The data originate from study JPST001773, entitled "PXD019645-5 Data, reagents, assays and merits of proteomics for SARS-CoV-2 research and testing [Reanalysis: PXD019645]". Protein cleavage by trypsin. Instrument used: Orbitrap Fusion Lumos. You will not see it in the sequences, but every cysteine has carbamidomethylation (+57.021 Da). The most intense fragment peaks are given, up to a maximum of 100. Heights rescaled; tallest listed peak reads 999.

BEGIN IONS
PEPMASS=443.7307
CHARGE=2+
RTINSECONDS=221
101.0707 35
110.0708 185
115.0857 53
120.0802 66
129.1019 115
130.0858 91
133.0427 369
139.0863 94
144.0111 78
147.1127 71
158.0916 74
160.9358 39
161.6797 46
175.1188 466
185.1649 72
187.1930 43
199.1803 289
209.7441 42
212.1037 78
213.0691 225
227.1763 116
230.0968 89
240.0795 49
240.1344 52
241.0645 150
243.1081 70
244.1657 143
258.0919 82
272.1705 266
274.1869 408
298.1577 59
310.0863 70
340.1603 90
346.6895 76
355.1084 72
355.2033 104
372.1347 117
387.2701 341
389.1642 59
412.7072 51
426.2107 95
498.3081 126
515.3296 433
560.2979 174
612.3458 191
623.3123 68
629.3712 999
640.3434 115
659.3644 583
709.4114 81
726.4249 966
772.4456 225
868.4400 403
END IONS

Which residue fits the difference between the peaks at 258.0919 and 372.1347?
Peak-to-peak difference 114.0428; matches asparagine (N), residue mass 114.0429.

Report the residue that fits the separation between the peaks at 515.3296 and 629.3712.
The spacing comes out at 114.0416. That corresponds to asparagine (N), residue mass 114.0429.

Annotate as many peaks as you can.
y1 +R = 175.12, y2 +V = 274.19, y3 +I = 387.27, y4 +Q = 515.33, y5 +N = 629.37, y6 +P = 726.42, b2 +CP = 258.09, b3 +N = 372.13, y1-NH3 = 158.09, y4-NH3 = 498.31, y5-NH3 = 612.35, y6-NH3^2 = 355.20, b2-H2O = 240.08, b3-NH3 = 355.11, a1 = 133.04, a2 = 230.10, int(PN) = 212.10, int(NQ) = 243.11, int(PNQ) = 340.16, imm Q = 101.07

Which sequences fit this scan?
CPNQIVR
How sure: high

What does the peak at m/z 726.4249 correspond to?
That peak, m/z 726.4249, is y6: the last 6 residues (PNQIVR), charge 1+.